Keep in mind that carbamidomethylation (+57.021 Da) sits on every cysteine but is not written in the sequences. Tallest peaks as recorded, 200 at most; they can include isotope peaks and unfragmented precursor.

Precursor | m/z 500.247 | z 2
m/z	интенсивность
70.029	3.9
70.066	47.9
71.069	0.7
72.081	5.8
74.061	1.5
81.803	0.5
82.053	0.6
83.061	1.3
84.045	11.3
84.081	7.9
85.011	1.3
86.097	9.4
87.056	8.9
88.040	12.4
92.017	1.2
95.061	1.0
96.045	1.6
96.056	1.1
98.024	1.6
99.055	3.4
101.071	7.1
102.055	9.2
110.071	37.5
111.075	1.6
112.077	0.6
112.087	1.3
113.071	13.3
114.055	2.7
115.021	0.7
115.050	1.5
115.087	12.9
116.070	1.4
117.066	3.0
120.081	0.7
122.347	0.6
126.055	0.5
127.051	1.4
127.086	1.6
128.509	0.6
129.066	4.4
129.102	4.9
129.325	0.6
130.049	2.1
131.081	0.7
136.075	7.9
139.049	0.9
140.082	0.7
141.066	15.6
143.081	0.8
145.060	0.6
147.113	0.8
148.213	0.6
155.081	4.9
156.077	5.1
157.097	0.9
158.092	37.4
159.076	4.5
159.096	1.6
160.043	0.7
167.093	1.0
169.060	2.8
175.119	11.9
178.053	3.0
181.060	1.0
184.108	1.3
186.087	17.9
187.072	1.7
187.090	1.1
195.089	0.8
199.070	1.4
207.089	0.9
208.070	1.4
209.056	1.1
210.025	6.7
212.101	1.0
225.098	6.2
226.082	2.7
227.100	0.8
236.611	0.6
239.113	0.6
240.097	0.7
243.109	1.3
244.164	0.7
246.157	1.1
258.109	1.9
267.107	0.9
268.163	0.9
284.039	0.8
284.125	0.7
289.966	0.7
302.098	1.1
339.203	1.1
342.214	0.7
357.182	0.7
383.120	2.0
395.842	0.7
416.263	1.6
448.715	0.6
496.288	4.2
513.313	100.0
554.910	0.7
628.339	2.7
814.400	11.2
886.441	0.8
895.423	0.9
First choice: NAGEDPGLAR
Estimated probability: 99%
Modified residues: none
Chemical formula: C40H66N14O16
Theoretical neutral mass: 998.4781 Da
Share of listed intensity explained: 64%
Precursor neutral mass: 998.479 Da
Termini: one end was not made by the enzyme
Order taken from the database: N1-A2, G7-L8
Annotation:
* 70.066 = P immonium
* 71.069 = P immonium+i
* 84.045 = E-18 immonium
* 86.097 = L/I immonium
* 87.056 = a1
* 88.040 = D immonium
* 101.071 = int(AG-28)
* 102.055 = E immonium
* 112.087 = R-17 immonium
* 127.086 = int(PG-28)
* 129.066 = int(AG)
* 155.081 = int(PG)
* 158.092 = a2
* 159.076 = int(GE-28)
* 159.096 = a2+i
* 169.060 = b2-17
* 175.119 = y1
* 186.087 = b2
* 187.072 = int(GE)
* 187.090 = b2+i
* 225.098 = b3-18
* 226.082 = b3-17
* 240.097 = int(AGE-18)
* 243.109 = b3
* 246.157 = y2
* 258.109 = int(AGE)
* 268.163 = int(PGL)
* 302.098 = int(GED)
* 339.203 = int(PGLA)
* 342.214 = y3-17
* 416.263 = y4
* 496.288 = y5-17
* 513.313 = y5
* 628.339 = y6
* 814.400 = y8

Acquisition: Sample: Homo sapiens. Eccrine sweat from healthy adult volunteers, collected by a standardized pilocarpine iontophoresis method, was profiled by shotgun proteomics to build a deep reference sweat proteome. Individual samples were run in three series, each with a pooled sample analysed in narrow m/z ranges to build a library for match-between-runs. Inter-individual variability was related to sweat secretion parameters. Experimental condition: material: eccrine sweat; clinical group: healthy. Digestion enzyme: trypsin. MS used: Q Exactive Plus. Fragment m/z values are singly charged equivalents where a charge could be assigned, and as recorded otherwise.